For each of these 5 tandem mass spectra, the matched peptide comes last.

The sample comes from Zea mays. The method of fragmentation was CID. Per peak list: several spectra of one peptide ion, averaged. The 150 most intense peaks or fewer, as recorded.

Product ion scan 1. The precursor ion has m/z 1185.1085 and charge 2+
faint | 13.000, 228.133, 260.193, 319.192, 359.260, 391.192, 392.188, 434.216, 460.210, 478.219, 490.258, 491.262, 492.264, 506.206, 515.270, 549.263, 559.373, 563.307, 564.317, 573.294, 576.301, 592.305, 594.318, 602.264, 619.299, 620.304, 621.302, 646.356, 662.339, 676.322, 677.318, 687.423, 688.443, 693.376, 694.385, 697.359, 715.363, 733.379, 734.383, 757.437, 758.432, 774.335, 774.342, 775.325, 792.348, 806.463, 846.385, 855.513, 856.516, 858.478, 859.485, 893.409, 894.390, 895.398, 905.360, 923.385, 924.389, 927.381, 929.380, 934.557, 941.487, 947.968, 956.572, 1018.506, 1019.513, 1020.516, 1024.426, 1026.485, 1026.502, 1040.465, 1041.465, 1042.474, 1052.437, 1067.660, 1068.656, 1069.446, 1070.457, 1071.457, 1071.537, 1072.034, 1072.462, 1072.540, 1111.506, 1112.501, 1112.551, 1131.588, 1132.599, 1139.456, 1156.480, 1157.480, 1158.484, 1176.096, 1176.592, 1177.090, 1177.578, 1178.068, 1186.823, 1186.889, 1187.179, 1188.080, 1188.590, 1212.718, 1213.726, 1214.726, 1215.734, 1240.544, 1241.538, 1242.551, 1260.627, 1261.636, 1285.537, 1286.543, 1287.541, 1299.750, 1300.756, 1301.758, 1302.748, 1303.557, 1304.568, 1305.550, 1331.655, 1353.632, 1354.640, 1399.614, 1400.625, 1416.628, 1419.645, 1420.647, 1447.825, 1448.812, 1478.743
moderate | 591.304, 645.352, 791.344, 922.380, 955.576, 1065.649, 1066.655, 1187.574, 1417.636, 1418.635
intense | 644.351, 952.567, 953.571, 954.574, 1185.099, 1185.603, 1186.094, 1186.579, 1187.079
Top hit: INYVEGDMFSFIPPAQ(deam)TVVLK
Assignment confidence: almost certain
Alternatives: none close
What each peak is:
y2 260.193
y3 359.260
y5 559.373
y8 856.516
y9 953.571
y10 1066.655
y11 1213.726
y12 1300.756
y13 1447.825
y19^2 1071.537
b2 228.133
b3 391.192
b4 490.258
b5 619.299
b6 676.322
b7 791.344
b8 922.380
b9 1069.446
b10 1156.480
b11 1303.557
b12 1416.628
b5-NH3 602.264
b7-NH3 774.335
b8-NH3 905.360
b9-NH3 1052.437
b10-NH3 1139.456
b11-H2O 1285.537
b11-NH3 1286.543
b12-NH3 1399.614
a5 591.304
a8 894.390
a9 1041.465
precursor-H2O^2 1176.096
precursor-NH3^2 1176.592
precursor^2 1185.099
a5 13C 592.305
b5 13C 620.304
b5 13C2 621.302
b7 13C 792.348
a8 13C 895.398
b8 13C 923.385
b8 13C2 924.389
y9 13C 954.574
y9 13C2 955.576
y9 13C3 956.572
a9 13C 1042.474
y10 13C 1067.660
y10 13C2 1068.656
b9 13C 1070.457
b9 13C2 1071.457
y19^2 13C 1072.034
b9 13C3 1072.462
y19^2 13C2 1072.540
b10 13C 1157.480
b10 13C2 1158.484
precursor-NH3^2 13C 1177.090
precursor-NH3^2 13C2 1177.578
precursor-NH3^2 13C3 1178.068
precursor^2 13C 1185.603
precursor^2 13C2 1186.094
precursor^2 13C3 1186.579
y11 13C 1214.726
y11 13C2 1215.734
b11-NH3 13C 1287.541
y12 13C 1301.758
y12 13C2 1302.748
b12-NH3 13C 1400.625
y13 13C 1448.812

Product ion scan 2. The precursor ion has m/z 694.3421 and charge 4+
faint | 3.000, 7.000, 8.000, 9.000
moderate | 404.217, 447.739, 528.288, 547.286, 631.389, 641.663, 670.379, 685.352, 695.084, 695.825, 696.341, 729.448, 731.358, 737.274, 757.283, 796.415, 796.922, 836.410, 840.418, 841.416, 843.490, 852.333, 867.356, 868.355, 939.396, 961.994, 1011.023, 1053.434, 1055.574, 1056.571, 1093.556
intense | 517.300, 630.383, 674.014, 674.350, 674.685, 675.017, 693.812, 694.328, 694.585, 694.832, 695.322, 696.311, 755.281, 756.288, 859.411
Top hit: HMHSFDPPYAHN(deam)GVKPDNVLITQR
Assignment confidence: highly likely
Alternatives: none close
What each peak is:
y3 404.217
y4 517.300
y5 630.383
y6 729.448
y7 843.490
y9 1055.574
y9^2 528.288
y12^2 670.379
y14^2 796.415
y17^2 961.994
y17^3 641.663
y18^3 674.014
b6 755.281
b7 852.333
b6-H2O 737.274
precursor^4 694.328
y5 13C 631.389
y18^3 13C 674.350
y18^3 13C2 674.685
y18^3 13C3 675.017
precursor^4 13C 694.585
precursor^4 13C2 694.832
precursor^4 13C3 695.084
b6 13C 756.288
b6 13C2 757.283
y14^2 13C 796.922
y9 13C 1056.571

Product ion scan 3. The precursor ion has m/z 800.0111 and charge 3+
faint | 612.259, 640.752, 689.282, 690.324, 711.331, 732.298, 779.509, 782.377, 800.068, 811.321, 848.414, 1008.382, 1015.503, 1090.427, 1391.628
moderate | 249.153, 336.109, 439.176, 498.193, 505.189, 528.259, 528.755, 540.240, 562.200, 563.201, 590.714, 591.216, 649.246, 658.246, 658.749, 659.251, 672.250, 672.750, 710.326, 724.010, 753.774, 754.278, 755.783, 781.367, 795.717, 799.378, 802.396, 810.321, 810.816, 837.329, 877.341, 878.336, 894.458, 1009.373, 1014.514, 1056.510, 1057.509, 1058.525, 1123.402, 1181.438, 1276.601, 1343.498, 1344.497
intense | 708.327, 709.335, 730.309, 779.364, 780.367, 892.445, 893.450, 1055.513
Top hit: HYSLDNM(ox)MDGYYIAPAFMDK
Assignment confidence: almost certain
Alternatives: none close
What each peak is:
y4 540.240
y6 708.327
y7 779.364
y8 892.445
y9 1055.513
y9^2 528.259
b6 730.309
b7 877.341
b7^2 439.176
b8 1008.382
b9 1123.402
b9^2 562.200
b10^2 590.714
b11 1343.498
b11^2 672.250
b12^2 753.774
b13^2 810.321
y6-H2O 690.324
b14-NH3^2 837.329
y9^2 13C 528.755
b11^2 13C 672.750
y6 13C 709.335
y6 13C2 710.326
y6 13C3 711.331
b12^2 13C 754.278
y7 13C 780.367
y7 13C2 781.367
y7 13C3 782.377
b13^2 13C 810.816
b13^2 13C2 811.321
y8 13C 893.450
y8 13C2 894.458
y9 13C 1056.510
y9 13C2 1057.509
y9 13C3 1058.525
b11 13C 1344.497

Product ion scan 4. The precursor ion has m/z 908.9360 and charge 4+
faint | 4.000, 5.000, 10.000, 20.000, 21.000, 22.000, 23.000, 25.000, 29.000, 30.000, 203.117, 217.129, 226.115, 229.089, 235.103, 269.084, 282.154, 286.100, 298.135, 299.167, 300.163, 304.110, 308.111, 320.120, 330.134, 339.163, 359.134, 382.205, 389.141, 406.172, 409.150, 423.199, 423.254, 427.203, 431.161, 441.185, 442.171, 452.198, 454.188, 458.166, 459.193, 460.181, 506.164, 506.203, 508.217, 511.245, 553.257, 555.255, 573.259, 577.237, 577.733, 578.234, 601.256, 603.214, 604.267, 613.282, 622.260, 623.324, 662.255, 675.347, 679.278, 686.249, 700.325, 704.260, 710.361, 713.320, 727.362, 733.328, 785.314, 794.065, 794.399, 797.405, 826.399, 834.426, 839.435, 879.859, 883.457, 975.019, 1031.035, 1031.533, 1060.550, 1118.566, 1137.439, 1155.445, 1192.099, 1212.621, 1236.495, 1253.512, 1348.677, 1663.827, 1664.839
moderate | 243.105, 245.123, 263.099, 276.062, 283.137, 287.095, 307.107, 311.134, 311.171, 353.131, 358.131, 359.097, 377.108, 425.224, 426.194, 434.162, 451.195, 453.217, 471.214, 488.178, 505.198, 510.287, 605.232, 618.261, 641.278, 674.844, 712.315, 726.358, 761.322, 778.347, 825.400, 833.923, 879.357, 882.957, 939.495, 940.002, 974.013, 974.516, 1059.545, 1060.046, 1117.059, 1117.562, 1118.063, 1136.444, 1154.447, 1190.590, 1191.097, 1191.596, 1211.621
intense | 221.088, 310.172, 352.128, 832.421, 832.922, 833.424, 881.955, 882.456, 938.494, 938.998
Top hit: GYMVGNGVC(cam)DTVFDGNALVPFAHGMALISESIYK
Assignment confidence: almost certain
Alternatives: none close
What each peak is:
y2 310.172
y3 423.254
y4 510.287
y6 726.358
y7 839.435
y11 1211.621
y12 1348.677
y12^2 674.844
y13^2 710.361
y15 1663.827
y15^2 832.421
y16^2 881.955
y17^2 938.494
y18^2 974.013
y19^2 1031.035
y20^2 1059.545
y21^2 1117.059
y22^2 1190.590
y22^3 794.065
b2 221.088
b3 352.128
b4 451.195
b5 508.217
b6 622.260
b7 679.278
b8 778.347
b11 1154.447
b12 1253.512
b6-NH3 605.232
b7-NH3 662.255
b8-NH3 761.322
b11-H2O 1136.444
b12-NH3 1236.495
a4 423.199
int PF-CO 217.129
int GNG 229.089
int FD-CO 235.103
int GNA 243.105
int PF 245.123
int FD 263.099
int C(cam)D 276.062
int SES-H2O 286.100
int DGN 287.095
int NAL 299.167
int SES 304.110
int FDG 320.120
int DGNA 358.131
int C(cam)DT-H2O 359.097
int C(cam)DT 377.108
int NGVC(cam) 431.161
int FDGN 434.162
int PFAH 453.217
int PFAHGM 641.278
y2 13C 311.171
b3 13C 353.131
int DGNA 13C 359.134
b4 13C 452.198
y12^2 13C 675.347
y6 13C 727.362
y22^3 13C 794.399
y15^2 13C 832.922
y15^2 13C2 833.424
y15^2 13C3 833.923
y16^2 13C 882.456
y16^2 13C2 882.957
y16^2 13C3 883.457
y17^2 13C 938.998
y17^2 13C2 939.495
y17^2 13C3 940.002
y18^2 13C 974.516
y18^2 13C2 975.019
y19^2 13C 1031.533
y20^2 13C 1060.046
y20^2 13C2 1060.550
y21^2 13C 1117.562
y21^2 13C2 1118.063
y21^2 13C3 1118.566
b11-H2O 13C 1137.439
b11 13C 1155.445
y22^2 13C 1191.097
y22^2 13C2 1191.596
y22^2 13C3 1192.099
y11 13C 1212.621
y15 13C 1664.839

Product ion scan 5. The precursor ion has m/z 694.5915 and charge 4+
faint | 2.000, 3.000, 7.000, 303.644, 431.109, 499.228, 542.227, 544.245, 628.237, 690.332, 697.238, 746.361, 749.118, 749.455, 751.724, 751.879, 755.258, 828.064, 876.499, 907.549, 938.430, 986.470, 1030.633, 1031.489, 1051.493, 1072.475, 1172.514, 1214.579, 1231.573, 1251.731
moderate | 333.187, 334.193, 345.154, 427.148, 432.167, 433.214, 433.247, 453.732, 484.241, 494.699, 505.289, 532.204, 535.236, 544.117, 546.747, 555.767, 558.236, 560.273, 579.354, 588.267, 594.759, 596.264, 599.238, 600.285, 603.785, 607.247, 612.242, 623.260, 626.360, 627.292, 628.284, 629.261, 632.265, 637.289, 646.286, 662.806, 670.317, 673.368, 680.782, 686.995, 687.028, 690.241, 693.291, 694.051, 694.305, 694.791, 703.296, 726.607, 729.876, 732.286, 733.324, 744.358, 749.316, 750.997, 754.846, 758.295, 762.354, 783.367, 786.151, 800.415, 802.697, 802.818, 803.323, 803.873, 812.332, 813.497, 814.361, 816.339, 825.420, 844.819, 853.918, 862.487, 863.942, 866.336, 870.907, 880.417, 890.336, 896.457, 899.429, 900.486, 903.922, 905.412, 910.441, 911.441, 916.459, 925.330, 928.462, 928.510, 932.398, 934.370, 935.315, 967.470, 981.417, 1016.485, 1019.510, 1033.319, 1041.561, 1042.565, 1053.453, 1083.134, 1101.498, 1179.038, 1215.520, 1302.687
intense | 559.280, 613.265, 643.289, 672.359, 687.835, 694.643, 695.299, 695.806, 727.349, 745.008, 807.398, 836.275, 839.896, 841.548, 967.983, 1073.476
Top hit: LAC(cam)QATVGNADSTGQM(ox)IIQQLPEWK
Assignment confidence: highly likely
Alternatives: none close
What each peak is:
y2 333.187
y4 559.280
y5 672.359
y6 800.415
y7 928.462
y8 1041.561
y18^2 1016.485
b3 345.154
b5 544.245
b7 744.358
b10 986.470
b11 1101.498
y7-NH3 911.441
b6-H2O 627.292
b7-NH3 727.349
b8-H2O 783.367
a11 1073.476
precursor-NH3^4 690.332
y5 13C 673.368
y8 13C 1042.565